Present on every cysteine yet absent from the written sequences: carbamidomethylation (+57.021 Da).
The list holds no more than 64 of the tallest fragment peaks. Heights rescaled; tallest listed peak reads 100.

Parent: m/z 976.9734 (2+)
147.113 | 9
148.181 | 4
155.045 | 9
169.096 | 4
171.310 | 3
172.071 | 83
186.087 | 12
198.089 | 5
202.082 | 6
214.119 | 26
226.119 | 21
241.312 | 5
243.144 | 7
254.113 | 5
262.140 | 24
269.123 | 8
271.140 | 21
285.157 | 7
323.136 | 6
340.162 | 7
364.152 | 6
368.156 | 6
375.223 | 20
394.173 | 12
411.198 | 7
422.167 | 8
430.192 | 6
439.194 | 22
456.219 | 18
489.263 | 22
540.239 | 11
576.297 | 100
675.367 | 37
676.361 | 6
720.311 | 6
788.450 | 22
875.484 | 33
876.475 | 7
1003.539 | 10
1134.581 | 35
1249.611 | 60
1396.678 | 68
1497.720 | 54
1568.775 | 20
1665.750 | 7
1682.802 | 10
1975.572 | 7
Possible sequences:
1. GNVNATFDMQSLVSNLDK	99%
Formula: C82H133N23O30S | Calculated mass: 1951.9309 Da | Precursor mass error: +0.7 ppm | Matched intensity: 85% | Bonds covered: 15 of 17 | Order taken from the database: G1-N2, N4-A5
Peak assignments: 576.30 y5+, 172.07 b2+, 1396.68 y12+, 1249.61 y11+, 1497.72 y13+, 675.37 y6+, 1134.58 y10+, 875.48 y8+, 214.12 internal NV, 262.14 y2+, 439.19 b5-NH3+, 788.45 y7+, 489.26 y4+, 271.14 b3+, 375.22 y3+, 456.22 b5+, 186.09 internal NA, 540.24 b6-NH3+, 1682.80 y15+, 1003.54 y9+, 147.11 y1+, 155.05 b2-NH3+, 285.16 internal VNA, 876.48 y8+ iso1, 243.14 a3+, 676.36 y6+ iso1, 430.19 internal SNLD, 202.08 internal SN, 364.15 internal TFD, 368.16 b4-NH3+, 254.11 b3-NH3+

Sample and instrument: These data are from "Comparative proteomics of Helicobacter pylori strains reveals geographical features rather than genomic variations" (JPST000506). The sample: organism: Helicobacter pylori. Digest: trypsin.